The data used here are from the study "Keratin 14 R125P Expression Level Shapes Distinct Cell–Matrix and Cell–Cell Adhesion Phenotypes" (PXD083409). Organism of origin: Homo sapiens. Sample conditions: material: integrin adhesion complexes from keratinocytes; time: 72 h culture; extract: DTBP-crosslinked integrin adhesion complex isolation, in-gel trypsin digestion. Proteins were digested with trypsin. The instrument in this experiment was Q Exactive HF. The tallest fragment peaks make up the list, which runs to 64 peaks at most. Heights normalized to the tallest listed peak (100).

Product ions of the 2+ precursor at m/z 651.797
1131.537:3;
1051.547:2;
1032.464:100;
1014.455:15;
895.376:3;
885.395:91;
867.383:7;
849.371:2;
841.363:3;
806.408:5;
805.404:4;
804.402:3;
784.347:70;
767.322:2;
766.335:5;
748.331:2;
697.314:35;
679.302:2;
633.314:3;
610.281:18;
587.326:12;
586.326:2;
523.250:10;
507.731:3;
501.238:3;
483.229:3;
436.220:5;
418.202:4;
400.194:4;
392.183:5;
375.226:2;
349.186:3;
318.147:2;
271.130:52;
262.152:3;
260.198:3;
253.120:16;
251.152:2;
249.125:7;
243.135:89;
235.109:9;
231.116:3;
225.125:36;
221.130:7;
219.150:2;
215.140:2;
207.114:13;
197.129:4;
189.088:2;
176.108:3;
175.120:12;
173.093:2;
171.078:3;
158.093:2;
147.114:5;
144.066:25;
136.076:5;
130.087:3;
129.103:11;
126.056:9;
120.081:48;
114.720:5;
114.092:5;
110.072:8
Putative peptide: (ac)-EVFTSSSSSSSR
Confidence: 0.75
Alternative assignments: anything else [0.25]
Peaks accounted for:
1131.537:3 [y11];
1051.547:2 [none];
1032.464:100 [y10];
1014.455:15 [y10-H2O];
895.376:3 [none];
885.395:91 [y9];
867.383:7 [b8];
849.371:2 [b8-H2O];
841.363:3 [none];
806.408:5 [none];
805.404:4 [none];
804.402:3 [none];
784.347:70 [y8];
767.322:2 [y8-NH3];
766.335:5 [y8-H2O];
748.331:2 [none];
697.314:35 [y7];
679.302:2 [y7-H2O];
633.314:3 [none];
610.281:18 [y6];
587.326:12 [none];
586.326:2 [none];
523.250:10 [y5];
507.731:3 [y10-H2O(2+)];
501.238:3 [b4-H2O];
483.229:3 [none];
436.220:5 [y4];
418.202:4 [b3];
400.194:4 [none];
392.183:5 [none];
375.226:2 [none];
349.186:3 [y3];
318.147:2 [none];
271.130:52 [b2];
262.152:3 [y2];
260.198:3 [none];
253.120:16 [b2-H2O];
251.152:2 [none];
249.125:7 [int(FT)];
243.135:89 [a2];
235.109:9 [none];
231.116:3 [int(FT-H2O)];
225.125:36 [none];
221.130:7 [int(FT-CO)];
219.150:2 [none];
215.140:2 [none];
207.114:13 [none];
197.129:4 [none];
189.088:2 [int(TS)];
176.108:3 [none];
175.120:12 [y1];
173.093:2 [none];
171.078:3 [int(TS-H2O)];
158.093:2 [y1-NH3];
147.114:5 [none];
144.066:25 [a1];
136.076:5 [none];
130.087:3 [none];
129.103:11 [none];
126.056:9 [none];
120.081:48 [imm(F)];
114.720:5 [none];
114.092:5 [none];
110.072:8 [none]